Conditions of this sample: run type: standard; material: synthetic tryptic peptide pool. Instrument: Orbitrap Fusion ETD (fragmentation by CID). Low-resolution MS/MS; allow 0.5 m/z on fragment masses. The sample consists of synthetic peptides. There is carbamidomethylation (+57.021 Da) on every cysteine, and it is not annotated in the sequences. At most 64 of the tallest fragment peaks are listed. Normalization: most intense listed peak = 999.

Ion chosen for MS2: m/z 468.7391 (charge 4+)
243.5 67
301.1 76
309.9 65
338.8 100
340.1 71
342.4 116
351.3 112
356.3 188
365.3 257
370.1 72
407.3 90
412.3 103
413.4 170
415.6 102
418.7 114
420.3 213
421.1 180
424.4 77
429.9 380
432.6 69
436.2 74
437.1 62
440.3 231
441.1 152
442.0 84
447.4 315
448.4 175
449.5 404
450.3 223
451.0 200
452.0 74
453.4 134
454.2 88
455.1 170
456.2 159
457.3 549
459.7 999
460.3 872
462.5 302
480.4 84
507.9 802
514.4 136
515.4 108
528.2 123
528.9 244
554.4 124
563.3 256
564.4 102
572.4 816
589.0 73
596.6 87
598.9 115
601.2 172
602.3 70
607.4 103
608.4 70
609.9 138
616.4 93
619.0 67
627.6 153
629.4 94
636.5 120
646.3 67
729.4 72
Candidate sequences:
1. PRLFSQETSANISHER (very high)
Mods: none
Chemical formula: C79H126N26O27
Mass error: -0.7 ppm
Bonds covered: 7 of 15
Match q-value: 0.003
Observed mass: 1870.927 Da
Specificity: one end was not made by the enzyme
Stretches of unproven order: P1-F4, S9-N11, S13-R16
Ion assignments:
- 572.4: y10++
- 507.9: y9++
- 457.3: y8++
- 429.9: b7++
- 365.3: b6++
- 601.2: b5
- 514.4: b4
- 528.2: y4
- 636.5: y11++
- 616.4: b11++
- 480.4: b8++
- 729.4: b6
- 602.3: b5 13C